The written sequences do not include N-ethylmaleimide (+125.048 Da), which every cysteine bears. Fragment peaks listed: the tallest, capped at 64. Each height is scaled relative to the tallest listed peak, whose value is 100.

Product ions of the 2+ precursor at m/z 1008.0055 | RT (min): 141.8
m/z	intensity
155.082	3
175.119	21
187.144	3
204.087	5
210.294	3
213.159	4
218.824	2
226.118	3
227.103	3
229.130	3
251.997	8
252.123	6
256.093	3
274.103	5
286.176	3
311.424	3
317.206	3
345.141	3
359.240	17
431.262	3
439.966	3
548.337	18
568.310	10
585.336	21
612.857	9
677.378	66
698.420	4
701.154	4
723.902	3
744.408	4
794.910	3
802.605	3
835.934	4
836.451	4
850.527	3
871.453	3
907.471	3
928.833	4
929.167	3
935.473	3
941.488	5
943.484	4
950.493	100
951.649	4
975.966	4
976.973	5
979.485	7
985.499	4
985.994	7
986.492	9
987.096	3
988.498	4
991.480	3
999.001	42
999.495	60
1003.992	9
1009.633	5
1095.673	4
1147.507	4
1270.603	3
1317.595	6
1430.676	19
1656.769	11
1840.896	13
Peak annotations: 175.119 = y1, 227.103 = int PE, 229.130 = y2-NH3, 256.093 = b3-H2O, 274.103 = b3, 345.141 = b4, 359.240 = y3, 548.337 = y9²⁺, 568.310 = y5-NH3, 585.336 = y5, 612.857 = y10²⁺, 677.378 = y11²⁺, 698.420 = y6, 835.934 = y14²⁺, 871.453 = y15²⁺, 941.488 = y17-H2O²⁺, 950.493 = y17²⁺, 999.001 = precursor-H2O²⁺, 999.495 = precursor-NH3²⁺, 1095.673 = y9, 1317.595 = b12, 1430.676 = b13, 1656.769 = b15, 1840.896 = b17
Likeliest peptide: DSAATTDEERQLLPELAR
Confidence in the match: 99%
Other contenders: none in contention
Molecular formula: C83H139N25O33 | Backbone bonds with an ion: 10 of 17 | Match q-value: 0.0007 | From protein: DNA damage-binding protein 1 (pic, Q9XYZ5) | Organism: Drosophila melanogaster | Measured neutral mass: 2013.996 Da | Residues the ladder does not order: S2-A3, T5-D7, R10-L12, P14-E15, L16-A17

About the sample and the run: Organism of origin: Drosophila melanogaster. Conditions of this sample: strain: S2R+; material: cells; genotype: control knockdown (lacZ dsRNA). The proteins had been digested by trypsin. Mass spectrometer Q Exactive Plus, fragmentation HCD.